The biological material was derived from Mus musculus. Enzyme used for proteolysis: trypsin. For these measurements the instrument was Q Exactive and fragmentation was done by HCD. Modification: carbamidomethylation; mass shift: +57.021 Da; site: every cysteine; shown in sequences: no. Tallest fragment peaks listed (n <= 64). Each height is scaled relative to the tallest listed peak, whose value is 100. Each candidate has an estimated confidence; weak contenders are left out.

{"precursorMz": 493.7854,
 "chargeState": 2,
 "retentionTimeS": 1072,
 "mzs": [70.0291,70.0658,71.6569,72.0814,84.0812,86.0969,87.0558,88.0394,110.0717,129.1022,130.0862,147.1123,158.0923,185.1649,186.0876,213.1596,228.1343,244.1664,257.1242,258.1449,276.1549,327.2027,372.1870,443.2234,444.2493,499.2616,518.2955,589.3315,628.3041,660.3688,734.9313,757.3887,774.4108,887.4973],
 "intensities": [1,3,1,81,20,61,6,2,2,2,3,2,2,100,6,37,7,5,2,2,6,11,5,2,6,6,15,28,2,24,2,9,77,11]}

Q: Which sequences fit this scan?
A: VLNAAK[GG]EK
Reliability: 99%
Competing matches: none found

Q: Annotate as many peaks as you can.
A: 72.08 immonium V | 84.08 immonium K-NH3 | 86.10 immonium L/I | 87.06 immonium N | 129.10 y1-H2O | 130.09 y1-NH3 | 147.11 y1 | 158.09 int(NA-CO) | 185.16 a2 | 186.09 int(NA) | 213.16 b2 | 228.13 int(LN) | 257.12 int(NAA) | 258.14 y2-H2O | 276.15 y2 | 327.20 b3 | 372.19 int(K[GG]E) | 443.22 int(AK[GG]E) | 444.25 y7 2+ | 499.26 int(NAAK[GG]) | 518.30 y3 | 589.33 y4 | 660.37 y5 | 757.39 y6-NH3 | 774.41 y6 | 887.50 y7